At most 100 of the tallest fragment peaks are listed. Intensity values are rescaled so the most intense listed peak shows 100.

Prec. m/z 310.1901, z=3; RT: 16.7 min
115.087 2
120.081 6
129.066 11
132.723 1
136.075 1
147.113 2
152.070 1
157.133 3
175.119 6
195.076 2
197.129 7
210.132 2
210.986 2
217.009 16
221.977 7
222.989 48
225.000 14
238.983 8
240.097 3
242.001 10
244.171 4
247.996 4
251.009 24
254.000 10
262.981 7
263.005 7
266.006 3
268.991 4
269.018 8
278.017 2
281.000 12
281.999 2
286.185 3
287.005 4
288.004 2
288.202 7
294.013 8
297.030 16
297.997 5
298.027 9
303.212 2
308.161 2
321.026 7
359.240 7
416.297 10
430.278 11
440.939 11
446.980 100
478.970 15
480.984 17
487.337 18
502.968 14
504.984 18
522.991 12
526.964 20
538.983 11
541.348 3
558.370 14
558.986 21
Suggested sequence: QIEAKALR
Match probability: 85%
Runners-up: EQLAALRK [10%]
Different peptides fit this precursor.
Chemical formula: C40H73N13O12; Precursor mass error: -1.8 ppm; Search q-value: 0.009; Neutral mass: 927.548 Da; Stretches of unproven order: Q1-E3
Assigned peaks for the leading candidate: 175.119 y1 +R | 288.202 y2 +L | 359.240 y3 +A | 487.337 y4 +K | 244.171 y4^2+ | 558.370 y5 +A | 541.348 y5-NH3

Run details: Proteolysis was carried out with trypsin. Data acquired on Q Exactive.